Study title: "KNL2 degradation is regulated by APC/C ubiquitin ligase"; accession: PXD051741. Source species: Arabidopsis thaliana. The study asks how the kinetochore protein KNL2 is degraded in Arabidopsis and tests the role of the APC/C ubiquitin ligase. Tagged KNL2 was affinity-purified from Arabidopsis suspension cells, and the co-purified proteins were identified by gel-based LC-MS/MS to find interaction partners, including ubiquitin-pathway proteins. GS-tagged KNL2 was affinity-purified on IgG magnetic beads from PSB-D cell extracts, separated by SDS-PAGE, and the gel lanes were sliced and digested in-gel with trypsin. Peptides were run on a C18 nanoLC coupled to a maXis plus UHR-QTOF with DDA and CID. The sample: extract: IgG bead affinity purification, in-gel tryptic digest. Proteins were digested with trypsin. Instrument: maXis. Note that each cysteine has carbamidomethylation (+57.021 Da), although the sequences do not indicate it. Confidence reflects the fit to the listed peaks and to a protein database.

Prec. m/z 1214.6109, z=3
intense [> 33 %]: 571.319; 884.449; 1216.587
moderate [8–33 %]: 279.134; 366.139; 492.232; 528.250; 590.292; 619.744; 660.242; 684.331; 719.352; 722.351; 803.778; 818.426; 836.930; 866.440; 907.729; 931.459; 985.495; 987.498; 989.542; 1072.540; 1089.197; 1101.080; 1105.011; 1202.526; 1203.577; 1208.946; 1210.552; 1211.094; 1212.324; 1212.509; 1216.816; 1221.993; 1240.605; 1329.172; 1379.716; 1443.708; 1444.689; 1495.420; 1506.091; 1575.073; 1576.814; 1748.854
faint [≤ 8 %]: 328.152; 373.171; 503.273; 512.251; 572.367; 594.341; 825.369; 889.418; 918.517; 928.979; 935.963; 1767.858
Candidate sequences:
#1 AGNDGLGVTVTPGTVAYVTTGGPIPDGADAVVQVEDTK (90%)
Formula: C157H253N41O58 | Monoisotopic mass: 3640.8108 Da | Precursor mass error: +0.0 ppm | Intensity explained: 34% | Backbone bonds with an ion: 10 of 37 | Observed mass: 3640.811 Da | Order not fixed by the main ion series: A1-L6, G7-V8, T9-V10, P12-T14, V15-T20, G21-I24, P25-V31, Q33-V34, E35-K38
Assigned peaks: y4 (492.232) | b6 (528.250) | b8 (684.331) | y6 (719.352) | y14 2+ (722.351) | y7 (818.426) | b10-H2O (866.440) | b10 (884.449) | b11 (985.495) | precursor-NH3 3+ (1208.946) | b14 (1240.605) | y27 2+ (1329.172) | y28 2+ (1379.716) | y14 (1443.708) | y36-NH3 2+ (1748.854) | y18 (1767.858)